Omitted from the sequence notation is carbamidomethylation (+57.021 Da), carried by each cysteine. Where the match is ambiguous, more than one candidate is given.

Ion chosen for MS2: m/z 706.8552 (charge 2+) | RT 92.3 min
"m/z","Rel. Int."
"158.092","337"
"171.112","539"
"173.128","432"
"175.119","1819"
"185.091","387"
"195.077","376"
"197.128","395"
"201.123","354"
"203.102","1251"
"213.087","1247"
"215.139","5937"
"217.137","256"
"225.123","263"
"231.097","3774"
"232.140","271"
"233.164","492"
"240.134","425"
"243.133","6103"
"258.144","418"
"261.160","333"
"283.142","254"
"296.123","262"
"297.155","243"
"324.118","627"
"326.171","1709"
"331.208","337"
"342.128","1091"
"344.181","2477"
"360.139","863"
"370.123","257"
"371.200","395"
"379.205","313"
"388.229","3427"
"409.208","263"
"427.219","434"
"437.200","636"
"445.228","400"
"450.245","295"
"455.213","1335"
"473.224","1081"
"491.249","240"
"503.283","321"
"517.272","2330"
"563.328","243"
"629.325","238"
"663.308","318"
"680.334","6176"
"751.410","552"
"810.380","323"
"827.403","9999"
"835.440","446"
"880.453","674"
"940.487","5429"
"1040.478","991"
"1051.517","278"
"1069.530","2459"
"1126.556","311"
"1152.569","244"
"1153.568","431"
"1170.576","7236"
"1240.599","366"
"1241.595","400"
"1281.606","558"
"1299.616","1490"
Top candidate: IETELFYEGGVR (low, 50%) / LETELFYEGGVR (low, 50%)
Observed mass: 1411.696 Da
Fragment assignments (best match):
158.092	y1-NH3
175.119	y1
203.102	internal ET-CO
213.087	internal ET-H2O
215.139	a2
225.123	b2-H2O
231.097	internal ET
233.164	internal LF-CO
243.133	b2
261.160	internal LF
326.171	b3-H2O
331.208	y3
342.128	internal ETE-H2O
344.181	b3
360.139	internal ETE
371.200	y4-NH3
388.229	y4
445.228	a4
455.213	b4-H2O
473.224	b4
491.249	internal TELF
517.272	y5
663.308	y6-NH3
680.334	y6
810.380	y7-NH3
827.403	y7
940.487	y8
1051.517	y9-H2O
1069.530	y9
1152.569	y10-H2O
1170.576	y10
1281.606	y11-H2O
1299.616	y11

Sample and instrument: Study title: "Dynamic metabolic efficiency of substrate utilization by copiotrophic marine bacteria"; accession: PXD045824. The study's record names Alteromonas macleodii and Ruegeria pomeroyi DSS-3. Digestion protease: trypsin. Analysis was carried out on Orbitrap Fusion.